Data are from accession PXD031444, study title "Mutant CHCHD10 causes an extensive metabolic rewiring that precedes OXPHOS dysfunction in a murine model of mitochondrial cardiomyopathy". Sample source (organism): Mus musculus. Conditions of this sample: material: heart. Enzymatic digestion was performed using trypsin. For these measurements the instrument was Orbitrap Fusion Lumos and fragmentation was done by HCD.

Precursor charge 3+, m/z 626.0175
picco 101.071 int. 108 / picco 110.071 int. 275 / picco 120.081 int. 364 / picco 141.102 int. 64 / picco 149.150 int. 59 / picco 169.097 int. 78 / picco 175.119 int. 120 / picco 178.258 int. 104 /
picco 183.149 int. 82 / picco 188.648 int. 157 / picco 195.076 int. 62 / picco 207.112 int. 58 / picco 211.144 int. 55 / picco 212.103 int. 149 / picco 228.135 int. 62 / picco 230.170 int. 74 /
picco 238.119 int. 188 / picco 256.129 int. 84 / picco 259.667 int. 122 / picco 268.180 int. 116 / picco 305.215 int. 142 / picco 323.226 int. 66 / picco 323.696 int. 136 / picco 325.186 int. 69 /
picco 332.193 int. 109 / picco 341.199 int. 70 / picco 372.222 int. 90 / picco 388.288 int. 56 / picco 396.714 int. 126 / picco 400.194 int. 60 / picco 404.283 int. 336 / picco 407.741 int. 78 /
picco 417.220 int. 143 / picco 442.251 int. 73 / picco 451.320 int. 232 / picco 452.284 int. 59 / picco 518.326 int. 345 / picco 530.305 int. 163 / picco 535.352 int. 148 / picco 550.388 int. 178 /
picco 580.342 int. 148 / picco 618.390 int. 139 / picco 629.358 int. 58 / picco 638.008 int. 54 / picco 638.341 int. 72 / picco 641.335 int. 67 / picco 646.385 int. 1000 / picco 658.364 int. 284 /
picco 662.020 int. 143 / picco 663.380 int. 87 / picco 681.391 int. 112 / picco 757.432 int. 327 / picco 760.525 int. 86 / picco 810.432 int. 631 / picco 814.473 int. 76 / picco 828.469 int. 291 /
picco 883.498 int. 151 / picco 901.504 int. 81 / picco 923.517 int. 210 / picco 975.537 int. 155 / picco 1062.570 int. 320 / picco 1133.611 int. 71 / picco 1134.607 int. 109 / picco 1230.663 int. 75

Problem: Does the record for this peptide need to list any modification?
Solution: Yes. To be listed: a TMTpro tag on the N-terminus.

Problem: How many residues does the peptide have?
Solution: It has 15 residues.

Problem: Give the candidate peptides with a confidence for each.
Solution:
* [TMTpro]-VNQPASFAVQLNGAR: 0.99

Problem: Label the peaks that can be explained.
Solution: 101.07 (immonium Q), 120.08 (immonium F), 141.10 (internal PA-CO), 169.10 (internal PA), 175.12 (y1), 228.14 (internal VQ), 238.12 (internal PAS-H2O), 256.13 (internal PAS), 305.22 (cleaved tag), 400.19 (y4-NH3), 404.28 (b1), 417.22 (y4), 518.33 (b2), 530.31 (y5), 618.39 (a3), 629.36 (b3-NH3), 641.34 (y6-NH3), 646.39 (b3), 658.36 (y6), 757.43 (y7), 814.47 (b5), 828.47 (y8), 883.50 (b6-H2O), 901.50 (b6), 975.54 (y9), 1062.57 (y10), 1133.61 (y11), 1230.66 (y12)

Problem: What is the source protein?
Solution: Filamin-C (Flnc, Q8VHX6), residues 2424 to 2438.

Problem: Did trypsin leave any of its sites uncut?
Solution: The peptide contains none.

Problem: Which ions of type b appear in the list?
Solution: b1, b2, b3, b5 and b6.